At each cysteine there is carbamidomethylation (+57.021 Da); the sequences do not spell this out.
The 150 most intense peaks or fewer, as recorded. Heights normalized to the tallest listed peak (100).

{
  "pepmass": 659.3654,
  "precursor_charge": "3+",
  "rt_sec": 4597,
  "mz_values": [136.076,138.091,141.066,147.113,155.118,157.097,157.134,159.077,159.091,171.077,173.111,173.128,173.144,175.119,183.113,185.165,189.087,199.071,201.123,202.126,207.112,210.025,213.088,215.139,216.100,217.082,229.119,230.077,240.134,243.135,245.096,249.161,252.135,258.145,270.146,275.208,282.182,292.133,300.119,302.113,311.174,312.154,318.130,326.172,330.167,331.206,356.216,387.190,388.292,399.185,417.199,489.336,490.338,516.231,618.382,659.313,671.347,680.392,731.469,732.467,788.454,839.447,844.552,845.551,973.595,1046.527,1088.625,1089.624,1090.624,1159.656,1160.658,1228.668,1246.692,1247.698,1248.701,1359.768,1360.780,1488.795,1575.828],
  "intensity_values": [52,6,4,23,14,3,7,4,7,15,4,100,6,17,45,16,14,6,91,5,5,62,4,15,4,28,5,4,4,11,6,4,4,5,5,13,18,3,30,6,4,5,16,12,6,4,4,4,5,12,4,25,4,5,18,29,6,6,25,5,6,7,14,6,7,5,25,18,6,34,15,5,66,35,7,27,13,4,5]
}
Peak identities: 147.11 (y1 +K), 275.21 (y2 +K), 388.29 (y3 +L), 489.34 (y4 +T), 618.38 (y5 +E), 731.47 (y6 +L), 844.55 (y7 +L), 973.60 (y8 +E), 1088.63 (y9 +D), 1159.66 (y10 +A), 1246.69 (y11 +S), 1359.77 (y12 +L), 680.39 (y12^2), 1488.80 (y13 +E), 1575.83 (y14 +S), 201.12 (b2 +VT), 1228.67 (y11-H2O), 183.11 (b2-H2O), 282.18 (b3-H2O), 173.13 (a2), 141.07 (SA-H2O internal), 159.08 (SA internal), 171.08 (TS-H2O internal), 189.09 (TS internal), 199.07 (SE-H2O internal), 215.14 (TL internal), 217.08 (SE internal), 243.14 (EL internal), 300.12 (TSE-H2O internal), 312.15 (SEL-H2O internal), 318.13 (TSE internal), 330.17 (SEL internal), 356.22 (ELL internal), 387.19 (LSAD internal), 417.20 (VTSE internal), 202.13 (b2 isotope), 490.34 (y4 isotope), 732.47 (y6 isotope), 845.55 (y7 isotope), 1089.62 (y9 isotope), 1090.62 (y9 2nd isotope), 1160.66 (y10 isotope), 1247.70 (y11 isotope), 1248.70 (y11 2nd isotope), 1360.78 (y12 isotope)
Possible sequences:
  VTVTSELSADELLETLKK (confidence 99%)
Mods: none; Error: +0.9 ppm; Share of listed intensity explained: 71%; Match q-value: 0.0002; Source protein: Copper transport protein ATOX1 (DPMN_115649, A0A9D4KM87); Location: 44-61; Organism: Dreissena polymorpha; Order not fixed by the main ion series: V1-T2, V3-T4

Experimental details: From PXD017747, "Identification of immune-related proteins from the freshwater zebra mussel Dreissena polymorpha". The sample was obtained from Dreissena polymorpha. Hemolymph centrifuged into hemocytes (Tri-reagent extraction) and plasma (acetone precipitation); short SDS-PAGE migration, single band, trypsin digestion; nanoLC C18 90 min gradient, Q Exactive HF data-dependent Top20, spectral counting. The sample was digested using trypsin. MS instrument: Q Exactive HF.